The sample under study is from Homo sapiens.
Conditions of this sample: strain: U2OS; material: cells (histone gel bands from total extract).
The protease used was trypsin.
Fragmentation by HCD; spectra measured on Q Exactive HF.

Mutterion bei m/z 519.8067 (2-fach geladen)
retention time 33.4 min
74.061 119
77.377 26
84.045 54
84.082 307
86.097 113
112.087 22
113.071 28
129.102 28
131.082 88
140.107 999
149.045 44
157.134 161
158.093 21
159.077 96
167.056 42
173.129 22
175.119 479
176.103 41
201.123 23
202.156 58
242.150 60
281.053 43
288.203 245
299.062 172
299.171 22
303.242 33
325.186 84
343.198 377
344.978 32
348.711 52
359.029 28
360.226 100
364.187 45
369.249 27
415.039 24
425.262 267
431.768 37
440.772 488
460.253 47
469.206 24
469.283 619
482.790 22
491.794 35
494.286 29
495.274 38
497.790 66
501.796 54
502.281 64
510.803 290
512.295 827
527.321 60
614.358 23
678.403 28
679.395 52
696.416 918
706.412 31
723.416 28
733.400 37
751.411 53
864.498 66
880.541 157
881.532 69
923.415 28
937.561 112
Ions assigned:
175.119 y1 +R
288.203 y2 +L
425.262 y3 +H
512.295 y4 +S
696.416 y5 +K(+56.03)
348.711 y5^2
880.541 y6 +K(+56.03)
440.772 y6^2
937.561 y7 +G
469.283 y7^2
159.077 b2 +TG
343.198 b3 +K(+56.03)
527.321 b4 +K(+56.03)
614.358 b5 +S
751.411 b6 +H
864.498 b7 +L
158.093 y1-NH3
494.286 y4-H2O
678.403 y5-H2O
679.395 y5-NH3
431.768 y6-H2O^2
325.186 b3-H2O
733.400 b6-H2O
74.061 a1
131.082 a2
723.416 a6
510.803 precursor-H2O^2
242.150 int. GK(+56.03)
369.249 int. K(+56.03)K(+56.03)
86.097 imm. L/I
112.087 imm. R-NH3
Likeliest peptide: TGK(+56.03)K(+56.03)SHLR
Est. probability: 90%
Modifications: propionylation on K3 and propionylation on K4; Precursor error: +0.6 ppm; Matched intensity: 68%; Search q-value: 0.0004; Source protein: Heparan sulfate 2-O-sulfotransferase 1 (HS2ST1, Q7LGA3); Location: 281-288; Species: Homo sapiens; Neutral mass: 1037.599 Da; Order not shown by the fragments: none